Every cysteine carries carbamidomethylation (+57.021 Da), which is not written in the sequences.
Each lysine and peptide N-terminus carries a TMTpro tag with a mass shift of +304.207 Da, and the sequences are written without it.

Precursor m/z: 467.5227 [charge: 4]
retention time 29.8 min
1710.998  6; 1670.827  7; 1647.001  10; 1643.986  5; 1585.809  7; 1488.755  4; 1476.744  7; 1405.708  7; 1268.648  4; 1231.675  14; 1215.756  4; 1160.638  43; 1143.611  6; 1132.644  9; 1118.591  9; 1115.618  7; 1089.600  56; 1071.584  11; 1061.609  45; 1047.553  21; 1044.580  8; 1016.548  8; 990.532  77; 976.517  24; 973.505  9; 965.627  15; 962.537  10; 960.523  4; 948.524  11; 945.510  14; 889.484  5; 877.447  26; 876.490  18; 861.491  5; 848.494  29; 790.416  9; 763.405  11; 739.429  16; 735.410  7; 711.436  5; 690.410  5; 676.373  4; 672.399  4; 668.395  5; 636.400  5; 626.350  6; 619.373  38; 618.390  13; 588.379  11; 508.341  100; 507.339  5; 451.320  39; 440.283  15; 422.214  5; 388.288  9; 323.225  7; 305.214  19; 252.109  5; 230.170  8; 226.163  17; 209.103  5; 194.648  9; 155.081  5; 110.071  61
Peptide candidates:
  ISYAHNVAAQGK, confident, 99%
Chemical formula: C71[13C]14H137N19[15N]4O23
Theoretical neutral mass: 1866.0609 Da
Precursor error: +0.4 ppm
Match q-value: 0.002
Protein: Rab GDP dissociation inhibitor alpha (Gdi1, P50398)
Residues whose order the peaks leave open: I1-Y3
Fragment ions:
110.071,imm. H
209.103,int. AH
226.163,y1++
252.109,int. HN
305.214,intact tag
422.214,int. AHNV
451.320,y1
508.341,y2
618.390,y3-H2O
619.373,y3-NH3
636.400,y3
668.395,b3
690.410,y4-NH3
711.436,a4
739.429,b4
848.494,a5
876.490,b5
962.537,a6
973.505,b6-NH3
990.532,b6
1061.609,a7
1071.584,b7-H2O
1089.600,b7
1132.644,a8
1143.611,b8-NH3
1160.638,b8
1231.675,b9

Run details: Sample organism: Rattus norvegicus. The sample: material: hippocampus; time: young adult (8 weeks old at start); tmt mix: ethanol gavage and water gavage rats; fraction: 13. Digestion enzyme: trypsin. For these measurements the instrument was Q Exactive HF.